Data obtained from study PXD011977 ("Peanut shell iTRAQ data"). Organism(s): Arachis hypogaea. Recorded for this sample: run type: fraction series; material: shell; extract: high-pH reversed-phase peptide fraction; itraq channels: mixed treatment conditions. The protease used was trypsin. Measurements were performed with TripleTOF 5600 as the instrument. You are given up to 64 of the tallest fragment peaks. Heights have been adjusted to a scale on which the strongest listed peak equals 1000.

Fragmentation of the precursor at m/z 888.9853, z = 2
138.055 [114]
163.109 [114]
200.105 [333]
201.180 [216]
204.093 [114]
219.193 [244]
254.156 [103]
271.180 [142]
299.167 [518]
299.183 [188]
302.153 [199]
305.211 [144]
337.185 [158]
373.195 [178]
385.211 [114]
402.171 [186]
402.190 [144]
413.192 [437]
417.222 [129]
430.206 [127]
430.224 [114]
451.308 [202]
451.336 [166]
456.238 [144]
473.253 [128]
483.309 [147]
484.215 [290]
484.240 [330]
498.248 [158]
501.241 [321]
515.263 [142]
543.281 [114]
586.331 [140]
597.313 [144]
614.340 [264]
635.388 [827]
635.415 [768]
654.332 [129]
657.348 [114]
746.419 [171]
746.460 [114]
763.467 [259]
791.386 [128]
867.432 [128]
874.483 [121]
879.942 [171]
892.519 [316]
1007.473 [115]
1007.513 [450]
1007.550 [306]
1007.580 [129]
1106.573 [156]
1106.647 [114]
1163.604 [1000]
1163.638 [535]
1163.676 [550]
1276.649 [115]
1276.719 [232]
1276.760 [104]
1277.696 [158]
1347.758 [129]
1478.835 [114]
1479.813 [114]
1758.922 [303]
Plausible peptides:
- QAVMAIGVDEQPSK(+304.21) (confidence 99%)
Mass error: +9.3 ppm; Neutral mass: 1775.956 Da
Ions assigned: {"635.42": "y3", "763.47": "y4", "892.52": "y5", "1007.51": "y6", "1163.60": "y8", "1276.72": "y9", "1347.76": "y10", "200.11": "b2", "299.17": "b3", "430.21": "b4", "501.24": "b5", "614.34": "b6", "874.48": "y5-H2O", "413.19": "b4-NH3", "484.22": "b5-NH3", "597.31": "b6-NH3", "654.33": "b7-NH3", "867.43": "b9-H2O", "271.18": "a3", "302.15": "internal AVM", "373.20": "internal AVMA", "385.21": "internal IGVD"}